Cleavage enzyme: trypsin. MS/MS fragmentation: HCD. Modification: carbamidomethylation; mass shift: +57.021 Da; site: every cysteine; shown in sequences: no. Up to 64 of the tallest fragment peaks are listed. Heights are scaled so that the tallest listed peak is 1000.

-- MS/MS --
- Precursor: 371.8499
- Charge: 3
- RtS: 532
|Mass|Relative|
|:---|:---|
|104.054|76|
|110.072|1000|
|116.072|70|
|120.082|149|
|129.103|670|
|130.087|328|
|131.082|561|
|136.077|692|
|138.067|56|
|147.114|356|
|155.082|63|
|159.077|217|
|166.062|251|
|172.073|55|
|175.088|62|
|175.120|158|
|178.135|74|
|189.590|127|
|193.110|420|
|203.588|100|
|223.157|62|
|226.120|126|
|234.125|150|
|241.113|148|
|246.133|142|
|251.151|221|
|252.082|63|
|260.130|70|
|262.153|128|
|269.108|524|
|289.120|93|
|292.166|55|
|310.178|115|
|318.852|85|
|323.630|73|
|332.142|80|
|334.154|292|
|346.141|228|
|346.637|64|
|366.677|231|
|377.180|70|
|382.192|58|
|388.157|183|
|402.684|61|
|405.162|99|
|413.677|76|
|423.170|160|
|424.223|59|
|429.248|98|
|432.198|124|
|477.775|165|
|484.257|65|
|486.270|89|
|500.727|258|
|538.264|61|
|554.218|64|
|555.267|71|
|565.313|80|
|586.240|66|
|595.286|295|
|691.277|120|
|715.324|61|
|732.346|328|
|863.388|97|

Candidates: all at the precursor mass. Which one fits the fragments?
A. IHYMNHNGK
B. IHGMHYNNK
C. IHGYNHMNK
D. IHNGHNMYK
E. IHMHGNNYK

Answer: E (IHMHGNNYK). Counting the matched b and y ions gives 5 for A, 7 for B, 6 for C, 8 for D and 14 for E.

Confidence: 0.99
Peak labels:
| m/z | ion |
|---|---|
| 104.054 | immonium M |
| 110.072 | immonium H |
| 129.103 | y1-H2O |
| 130.087 | y1-NH3 |
| 136.077 | immonium Y |
| 147.114 | y1 |
| 172.073 | internal GN |
| 223.157 | a2 |
| 241.113 | internal HM-CO |
| 251.151 | b2 |
| 260.130 | b4++ |
| 269.108 | internal HM |
| 292.166 | y2-H2O |
| 310.178 | y2 |
| 334.154 | y8+++ |
| 366.677 | y6++ |
| 382.192 | b3 |
| 402.684 | b7++ |
| 424.223 | y3 |
| 432.198 | y7++ |
| 500.727 | y8++ |
| 538.264 | y4 |
| 595.286 | y5 |
| 715.324 | y6-NH3 |
| 732.346 | y6 |
| 863.388 | y7 |